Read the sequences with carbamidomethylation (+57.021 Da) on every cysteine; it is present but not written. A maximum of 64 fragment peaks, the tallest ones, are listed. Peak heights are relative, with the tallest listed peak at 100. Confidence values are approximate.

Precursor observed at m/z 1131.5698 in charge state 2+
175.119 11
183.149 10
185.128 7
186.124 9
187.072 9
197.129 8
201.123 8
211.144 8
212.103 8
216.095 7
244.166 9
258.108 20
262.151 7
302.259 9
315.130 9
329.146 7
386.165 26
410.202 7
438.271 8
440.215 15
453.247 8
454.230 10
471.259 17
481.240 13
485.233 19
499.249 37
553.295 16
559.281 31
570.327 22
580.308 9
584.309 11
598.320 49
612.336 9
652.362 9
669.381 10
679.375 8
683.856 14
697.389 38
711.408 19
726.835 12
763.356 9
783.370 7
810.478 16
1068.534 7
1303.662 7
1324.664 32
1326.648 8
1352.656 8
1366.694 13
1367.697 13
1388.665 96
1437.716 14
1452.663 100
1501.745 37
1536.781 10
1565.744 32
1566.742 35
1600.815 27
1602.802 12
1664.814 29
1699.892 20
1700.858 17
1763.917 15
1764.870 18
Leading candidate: GAGEAIVVLPNLM(+15.99)EM(+15.99)QMALSR, about even, 45%; GAGEAIVVLPNLM(+15.99)EMQM(+15.99)ALSR, less likely, 30%; GAGEAIVVLPNLMEM(+15.99)QM(+15.99)ALSR, less likely, 15%
Same sequence; the site is what is uncertain.
Protein match: Heterogeneous nuclear ribonucleoprotein, putative (Esi_0004_0283, D8LML1)
Position in protein: 128-148
Neutral mass: 2261.125 Da
Fragment assignments for the first candidate: y1 175.12 | int(AGE) 258.11 | y2 262.15 | b4 315.13 | int(AGEA) 329.15 | b5 386.17 | int(LPNL) 438.27 | a6 471.26 | b6-H2O 481.24 | b6 499.25 | a7 570.33 | b7-H2O 580.31 | b7 598.32 | b8-H2O 679.38 | b8 697.39 | y12++ 726.84 | y13++ 783.37 | b9 810.48 | y12-CH4SO 1388.67 | y12 1452.66 | y13-CH4SO 1501.75 | y13 1565.74 | y13 isotope 1566.74 | y14-CH4SO 1600.82 | y14 1664.81 | y15-CH4SO 1699.89

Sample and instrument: The biological material was derived from Ectocarpus siliculosus. Recorded for this sample: strain: Ec32; material: histones from isolated nuclei; extract: acid-extracted histones, SDS-PAGE gel band, protease digest. Proteolysis: trypsin. Tandem mass spectra were obtained on Q Exactive HF-X by means of HCD fragmentation.